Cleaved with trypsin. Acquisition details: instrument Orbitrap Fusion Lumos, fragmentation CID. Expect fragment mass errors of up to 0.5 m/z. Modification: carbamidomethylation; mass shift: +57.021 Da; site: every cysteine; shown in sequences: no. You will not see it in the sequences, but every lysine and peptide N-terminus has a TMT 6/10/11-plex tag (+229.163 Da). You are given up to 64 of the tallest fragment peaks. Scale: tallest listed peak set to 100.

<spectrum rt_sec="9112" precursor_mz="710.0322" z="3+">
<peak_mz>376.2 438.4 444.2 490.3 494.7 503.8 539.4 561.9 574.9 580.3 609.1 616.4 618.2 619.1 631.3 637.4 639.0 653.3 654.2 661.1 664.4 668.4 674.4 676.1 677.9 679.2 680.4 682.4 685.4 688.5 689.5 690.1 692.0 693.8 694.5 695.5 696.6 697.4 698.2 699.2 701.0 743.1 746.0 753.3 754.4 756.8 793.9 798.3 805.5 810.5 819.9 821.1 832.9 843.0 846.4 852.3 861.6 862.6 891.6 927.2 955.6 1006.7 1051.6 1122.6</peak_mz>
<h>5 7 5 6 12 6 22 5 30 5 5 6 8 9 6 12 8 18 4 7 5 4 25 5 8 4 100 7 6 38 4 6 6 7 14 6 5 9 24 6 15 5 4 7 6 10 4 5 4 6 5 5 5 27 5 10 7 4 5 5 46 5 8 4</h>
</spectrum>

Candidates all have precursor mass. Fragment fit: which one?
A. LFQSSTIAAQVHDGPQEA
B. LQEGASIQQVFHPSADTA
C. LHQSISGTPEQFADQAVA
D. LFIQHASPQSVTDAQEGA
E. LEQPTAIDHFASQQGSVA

Option: A; peptide: LFQSSTIAAQVHDGPQEA.

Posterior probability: 99%
Ion assignments:
y4	444.2
b2	490.3
b8++	539.4
y11++	561.9
b9++	574.9
b10++	639.0
b11++	688.5
y7	753.3
b12++	756.8
y16++	819.9
b14++	843.0
y8	852.3
b15++	891.6
b16++	955.6
b7	1006.7
y10	1051.6
y11	1122.6